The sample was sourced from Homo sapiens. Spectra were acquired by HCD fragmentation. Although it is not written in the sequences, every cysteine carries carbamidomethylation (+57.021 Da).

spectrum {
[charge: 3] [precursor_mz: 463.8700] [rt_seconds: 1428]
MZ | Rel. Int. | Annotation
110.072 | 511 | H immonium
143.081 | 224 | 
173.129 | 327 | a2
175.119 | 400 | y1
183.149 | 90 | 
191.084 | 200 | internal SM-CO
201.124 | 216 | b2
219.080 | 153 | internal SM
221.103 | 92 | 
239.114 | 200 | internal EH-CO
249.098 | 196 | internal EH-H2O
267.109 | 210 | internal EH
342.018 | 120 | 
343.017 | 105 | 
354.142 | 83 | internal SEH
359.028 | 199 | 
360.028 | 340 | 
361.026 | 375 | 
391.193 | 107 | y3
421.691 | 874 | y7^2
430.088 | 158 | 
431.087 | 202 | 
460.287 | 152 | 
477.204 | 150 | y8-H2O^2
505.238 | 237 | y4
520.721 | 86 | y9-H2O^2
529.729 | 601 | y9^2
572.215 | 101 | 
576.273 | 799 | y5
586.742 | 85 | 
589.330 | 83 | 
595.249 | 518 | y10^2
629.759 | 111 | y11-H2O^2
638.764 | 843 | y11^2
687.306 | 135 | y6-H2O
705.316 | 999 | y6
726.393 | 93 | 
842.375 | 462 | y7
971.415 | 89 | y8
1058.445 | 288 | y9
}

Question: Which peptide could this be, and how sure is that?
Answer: ISMSEHEANSER, 90%

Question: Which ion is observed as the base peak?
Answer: The ion at m/z 705.316 is y6, corresponding to the last 6 residues (EANSER), charge 1+.

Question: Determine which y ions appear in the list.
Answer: y1, y3, y4, y5, y6, y7, y8, y9, y10 and y11.